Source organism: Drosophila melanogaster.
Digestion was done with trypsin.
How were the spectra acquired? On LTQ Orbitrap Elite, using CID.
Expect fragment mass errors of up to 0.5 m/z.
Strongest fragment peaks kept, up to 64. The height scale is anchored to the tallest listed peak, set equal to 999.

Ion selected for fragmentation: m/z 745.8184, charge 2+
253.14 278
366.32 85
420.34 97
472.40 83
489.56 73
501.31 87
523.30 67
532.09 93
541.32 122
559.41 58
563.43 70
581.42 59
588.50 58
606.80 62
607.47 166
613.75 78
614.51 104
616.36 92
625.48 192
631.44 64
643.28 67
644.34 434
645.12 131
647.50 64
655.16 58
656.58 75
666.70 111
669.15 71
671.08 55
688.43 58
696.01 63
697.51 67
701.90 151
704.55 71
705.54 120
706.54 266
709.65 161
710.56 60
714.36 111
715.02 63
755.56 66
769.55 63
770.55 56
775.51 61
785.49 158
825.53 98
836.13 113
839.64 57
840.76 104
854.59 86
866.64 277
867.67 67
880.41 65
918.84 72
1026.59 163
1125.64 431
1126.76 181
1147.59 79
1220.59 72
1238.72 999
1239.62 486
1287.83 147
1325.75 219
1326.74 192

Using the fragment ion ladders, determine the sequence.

The 2+ precursor ion, m/z 745.8184, has neutral mass 1489.622 Da.

y series, reading in from the C-terminus, initial value water plus a proton (19.018):
y2 253.14: +234.12 = a gap consistent with A + Y, or F + S, or H + P, or M(+15.99) + S
y3 366.32: +113.18 = L/I
y5 625.48: +259.16 = a gap consistent with C(+57.02) + V, or K/Q + M
y6 785.49: +160.01 = C(+57.02)
Last y ion to whole peptide (MH+): 705.14 = a gap (residues unknown)

b-ion ladder, read starting at the N-terminus, from a single proton (1.007):
b(n) 472.40: +471.39 = a gap (residues unknown)
b(n) 559.41: +87.01 = S
b(n) 706.54: +147.13 = F
b(n) 866.64: +160.10 = C(+57.02)
b(n) 1026.59: +159.95 = C(+57.02)
b(n) 1125.64: +99.05 = V
b(n) 1238.72: +113.08 = L/I
b(n) 1325.75: +87.03 = S
Step from the final b ion to the whole peptide (MH+ - H2O): 146.87 = a gap consistent with F, or M(+15.99)

From these steps alone: <471.39>SFC[Carbamidomethyl]C[Carbamidomethyl]VLS<146.87>. Any L could be I.

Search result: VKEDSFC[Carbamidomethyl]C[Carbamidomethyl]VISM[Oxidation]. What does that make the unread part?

VKED accounts for the 471.39 gap (calc. 471.233).
M[Oxidation] accounts for the 146.87 gap (calc. 147.035).
Peptide mass: 1489.625 Da (calculated).

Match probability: 99%
Ions assigned:
1238.72: b10
1239.62: b10 iso1
1125.64: b9
253.14: y2
866.64: b7
706.54: b6
1325.75: b11
1326.74: b11 iso1
625.48: y5
1126.76: b9 iso1
607.47: y5-H2O
1026.59: b8
785.49: y6
541.32: b5-H2O
366.32: y3
472.40: b4
563.43: b9++
867.67: b7 iso1
688.43: b6-H2O
559.41: b5